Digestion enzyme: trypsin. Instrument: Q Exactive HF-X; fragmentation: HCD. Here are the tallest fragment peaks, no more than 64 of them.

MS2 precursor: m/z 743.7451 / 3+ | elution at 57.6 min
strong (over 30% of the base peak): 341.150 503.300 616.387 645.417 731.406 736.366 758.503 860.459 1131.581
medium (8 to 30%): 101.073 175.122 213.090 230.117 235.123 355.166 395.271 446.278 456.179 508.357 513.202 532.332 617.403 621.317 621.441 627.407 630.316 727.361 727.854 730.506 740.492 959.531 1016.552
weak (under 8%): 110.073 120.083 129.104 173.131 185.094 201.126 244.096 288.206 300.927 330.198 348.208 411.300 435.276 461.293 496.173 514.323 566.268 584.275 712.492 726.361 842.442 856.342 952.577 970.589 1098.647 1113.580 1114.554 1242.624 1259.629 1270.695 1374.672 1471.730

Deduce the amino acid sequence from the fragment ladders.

Charge 3+ and m/z 743.7451 put the neutral mass of the precursor at 2228.213 Da.

y series (read from the C-terminus; start 19.018, water plus a proton):
y1 175.122: +156.104 = R
y2 288.206: +113.084 = L/I
y4 446.278: +158.072 = a gap (could be A + S, or G + T, in either order)
y5 503.300: +57.022 = G
y6 616.387: +113.087 = L/I
y8 860.459: +244.072 = a gap (could be D + E, or M(+15.99) + P, in either order)
y9 959.531: +99.072 = V
y10 1016.552: +57.021 = G
y11 1131.581: +115.029 = tentatively D
y12 1259.629: +128.048 = Q
y13 1374.672: +115.043 = D
y14 1471.730: +97.058 = P
Last y -> MH+ (whole peptide): 757.49 = an unassigned stretch

b series from the N-terminal end, starting value H+ (1.007):
b2 235.123: +234.116 = a gap (could be A + Y, or F + S, or H + P, in either order)
b3 348.208: +113.085 = L/I
b4 461.293: +113.085 = L/I
b5 532.332: +71.039 = A
b6 645.417: +113.085 = L/I
b7 758.503: +113.086 = L/I
b9 970.589: +212.086 = a gap (could be D + P, in either order)
b10 1098.647: +128.058 = Q
b12 1270.695: +172.048 = a gap (could be D + G, in either order)

Partial sequence: {234.116}LLALLPDQ{115.029}GV{244.072}LG{158.072}LR. Leu and Ile weigh the same, so both are written L.

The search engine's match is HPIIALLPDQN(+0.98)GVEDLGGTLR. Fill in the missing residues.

Gap 234.116 -> HP (234.112)
Gap 115.029 -> N(+0.98) (115.027)
Gap 244.072 -> ED (244.070)
Gap 158.072 -> GT (158.069)
Its calculated mass is 2228.180 Da, and the precursor gives 2228.213.

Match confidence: very high
Matched peaks: 101.073: immonium Q, 110.073: immonium H, 175.122: y1, 185.094: int. PD-CO, 213.090: int. PD, 235.123: b2, 244.096: int. DQ, 288.206: y2, 330.198: b3-H2O, 341.150: int. PDQ, 348.208: b3, 395.271: int. PIIA, 411.300: int. IIAL, 446.278: y4, 456.179: int. PDQN(+0.98), 461.293: b4, 503.300: y5, 508.357: int. PIIAL, 513.202: int. PDQN(+0.98)G, 514.323: b5-H2O, 532.332: b5, 616.387: y6, 621.317: y12-H2O^2, 621.441: int. PIIALL, 627.407: b6-H2O, 645.417: b6, 727.361: y14-H2O^2, 727.854: y14-NH3^2, 730.506: a7, 736.366: y14^2, 740.492: b7-H2O, 758.503: b7, 842.442: y8-H2O, 860.459: y8, 952.577: b9-H2O, 959.531: y9, 970.589: b9, 1016.552: y10, 1098.647: b10, 1114.554: y11-NH3, 1131.581: y11, 1242.624: y12-NH3, 1259.629: y12, 1270.695: b12, 1374.672: y13, 1471.730: y14